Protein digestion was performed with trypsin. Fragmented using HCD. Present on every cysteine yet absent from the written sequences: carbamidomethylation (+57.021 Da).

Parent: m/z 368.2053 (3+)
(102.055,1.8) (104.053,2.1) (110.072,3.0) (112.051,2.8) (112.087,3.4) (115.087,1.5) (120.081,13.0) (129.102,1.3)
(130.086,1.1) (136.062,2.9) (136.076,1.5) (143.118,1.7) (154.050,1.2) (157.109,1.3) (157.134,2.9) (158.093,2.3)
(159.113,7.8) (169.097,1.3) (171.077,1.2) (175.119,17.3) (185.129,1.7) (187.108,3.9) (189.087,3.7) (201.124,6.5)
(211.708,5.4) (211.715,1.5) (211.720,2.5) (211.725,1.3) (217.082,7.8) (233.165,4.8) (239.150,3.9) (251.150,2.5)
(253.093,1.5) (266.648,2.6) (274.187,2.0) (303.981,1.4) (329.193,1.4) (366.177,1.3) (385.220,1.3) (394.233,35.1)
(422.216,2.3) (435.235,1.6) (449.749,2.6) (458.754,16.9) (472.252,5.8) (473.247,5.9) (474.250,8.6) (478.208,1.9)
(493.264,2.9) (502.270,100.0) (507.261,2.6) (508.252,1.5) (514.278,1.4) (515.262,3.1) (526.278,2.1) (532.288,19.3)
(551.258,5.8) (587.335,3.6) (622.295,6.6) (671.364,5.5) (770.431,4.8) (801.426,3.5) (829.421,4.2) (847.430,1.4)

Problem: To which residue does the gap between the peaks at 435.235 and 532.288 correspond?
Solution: Gap 97.053: proline (P), residue mass 97.053.

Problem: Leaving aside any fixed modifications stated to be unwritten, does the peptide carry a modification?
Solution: No.

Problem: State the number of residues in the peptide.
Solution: It contains 9 residues.

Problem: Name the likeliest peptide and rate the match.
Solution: VSEVRPPYR
ID confidence: 0.99

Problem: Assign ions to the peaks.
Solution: 175.119 is y1 | 435.235 is y3 | 532.288 is y4 | 266.648 is y4 2+ | 394.233 is y6 2+ | 458.754 is y7 2+ | 502.270 is y8 2+ | 187.108 is b2 | 157.109 is y1-H2O | 158.093 is y1-NH3 | 514.278 is y4-H2O | 515.262 is y4-NH3 | 671.364 is y5-NH3 | 770.431 is y6-NH3 | 449.749 is y7-H2O 2+ | 493.264 is y8-H2O 2+ | 169.097 is b2-H2O | 159.113 is a2 | 189.087 is int(SE-CO) | 217.082 is int(SE) | 385.220 is int(EVR) | 472.252 is int(SEVR) | 102.055 is imm. E | 112.087 is imm. R-NH3 | 136.076 is imm. Y